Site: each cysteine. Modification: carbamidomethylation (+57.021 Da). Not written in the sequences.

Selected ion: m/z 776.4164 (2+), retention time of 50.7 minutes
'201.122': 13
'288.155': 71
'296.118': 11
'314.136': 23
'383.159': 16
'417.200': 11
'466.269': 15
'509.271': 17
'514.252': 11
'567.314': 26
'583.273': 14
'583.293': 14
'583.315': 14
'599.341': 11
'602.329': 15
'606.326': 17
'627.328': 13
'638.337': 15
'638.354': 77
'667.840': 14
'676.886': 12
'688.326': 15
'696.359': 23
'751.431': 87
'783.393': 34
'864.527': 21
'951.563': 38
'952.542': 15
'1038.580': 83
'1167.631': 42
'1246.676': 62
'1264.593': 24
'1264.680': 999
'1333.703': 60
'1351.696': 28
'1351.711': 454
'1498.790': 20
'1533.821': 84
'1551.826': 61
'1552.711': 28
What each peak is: y4 466.269 | y5 567.314 | y6 638.354 | y7 751.431 | y8 864.527 | y9 951.563 | y10 1038.580 | y11 1167.631 | y12 1264.680 | y13 1351.711 | b2 201.122 | b3 288.155 | b5 514.252 | b7 688.326 | y12-H2O 1246.676 | y13-H2O 1333.703 | y13-NH3 2+ 667.840 | b6-H2O 583.273 | b8-H2O 783.393 | p 1551.826 | internal-SPE 314.136 | internal-ESSL 417.200
Candidates:
  SLSPESSLLATFATK (prob. 99%)
Formula: C69H114N16O24
Mass error: -0.6 ppm
Explained intensity: 85%
Bonds covered: 10 of 14
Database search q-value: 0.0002
Source protein: Laminin subunit alpha-1 (Lama1, P19137)
Residues: 2510-2524
Taxon: Mus musculus
Measured neutral mass: 1550.818 Da
Residues whose order the peaks leave open: S1-L2, F12-K15

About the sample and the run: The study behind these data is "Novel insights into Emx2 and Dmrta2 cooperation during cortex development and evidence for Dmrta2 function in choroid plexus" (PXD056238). The biological material was derived from Mus musculus. Mouse embryonic cortex was used for RIME (endogenous immunoprecipitation and mass spectrometry) to identify interaction partners of the transcription factor Emx2. The design likely compares wild-type samples against control immunoprecipitation. The sample was digested using trypsin. Note that the instrument was timsTOF Pro.